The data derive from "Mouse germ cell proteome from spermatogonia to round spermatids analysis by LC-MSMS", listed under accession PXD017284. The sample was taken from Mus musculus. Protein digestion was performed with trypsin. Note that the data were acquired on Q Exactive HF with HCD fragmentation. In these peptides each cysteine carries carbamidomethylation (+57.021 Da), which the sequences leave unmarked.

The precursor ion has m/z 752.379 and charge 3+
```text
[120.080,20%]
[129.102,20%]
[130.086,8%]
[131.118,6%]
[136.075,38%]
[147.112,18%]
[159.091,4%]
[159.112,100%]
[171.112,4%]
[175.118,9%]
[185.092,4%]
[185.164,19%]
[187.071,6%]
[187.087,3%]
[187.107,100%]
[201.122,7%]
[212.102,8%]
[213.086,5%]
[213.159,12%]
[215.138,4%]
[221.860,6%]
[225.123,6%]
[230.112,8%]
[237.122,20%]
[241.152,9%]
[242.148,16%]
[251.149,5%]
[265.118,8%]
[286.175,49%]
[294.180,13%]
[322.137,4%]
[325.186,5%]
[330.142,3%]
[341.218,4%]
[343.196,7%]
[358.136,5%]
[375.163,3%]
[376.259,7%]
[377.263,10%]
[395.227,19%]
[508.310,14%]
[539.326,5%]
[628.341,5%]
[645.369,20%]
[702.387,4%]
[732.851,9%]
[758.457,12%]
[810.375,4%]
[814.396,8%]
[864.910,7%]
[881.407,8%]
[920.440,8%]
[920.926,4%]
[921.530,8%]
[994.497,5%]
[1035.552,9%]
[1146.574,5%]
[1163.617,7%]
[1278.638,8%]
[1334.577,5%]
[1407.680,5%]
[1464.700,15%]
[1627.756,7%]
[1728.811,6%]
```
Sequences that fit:
- SVVLQTYGEDQNYLHLTFK, very strong
Modified residues: none; Elemental formula: C103H155N25O32; Explained intensity: 83%; Bond coverage: 15 of 18; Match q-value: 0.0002; Protein match: Ubiquitin carboxyl-terminal hydrolase 26 (Usp26, Q99MX1); Protein positions: 58-76; Species: Mus musculus; Neutral mass: 2254.115 Da
Fragment ions:
```text
[120.080,20%] immonium F
[129.102,20%] y1-H2O
[130.086,8%] y1-NH3
[131.118,6%] none
[136.075,38%] immonium Y
[147.112,18%] y1
[159.091,4%] none
[159.112,100%] a2
[171.112,4%] none
[175.118,9%] none
[185.092,4%] none
[185.164,19%] internal VL-CO
[187.071,6%] internal GE
[187.087,3%] none
[187.107,100%] b2
[201.122,7%] none
[212.102,8%] internal QT-H2O
[213.086,5%] none
[213.159,12%] internal VL
[215.138,4%] internal LT
[221.860,6%] none
[225.123,6%] none
[230.112,8%] internal QT
[237.122,20%] internal TY-CO
[241.152,9%] none
[242.148,16%] internal LQ
[251.149,5%] internal LH
[265.118,8%] internal TY
[286.175,49%] b3
[294.180,13%] y2
[322.137,4%] internal TYG
[325.186,5%] internal LQT-H2O
[330.142,3%] none
[341.218,4%] internal VLQ
[343.196,7%] internal LQT
[358.136,5%] internal DQN
[375.163,3%] none
[376.259,7%] none
[377.263,10%] none
[395.227,19%] y3
[508.310,14%] y4
[539.326,5%] none
[628.341,5%] y5-NH3
[645.369,20%] y5
[702.387,4%] none
[732.851,9%] y12++
[758.457,12%] y6
[810.375,4%] none
[814.396,8%] y13++
[864.910,7%] y14++
[881.407,8%] none
[920.440,8%] none
[920.926,4%] none
[921.530,8%] none
[994.497,5%] none
[1035.552,9%] y8
[1146.574,5%] y9-NH3
[1163.617,7%] y9
[1278.638,8%] y10
[1334.577,5%] none
[1407.680,5%] y11
[1464.700,15%] y12
[1627.756,7%] y13
[1728.811,6%] y14
```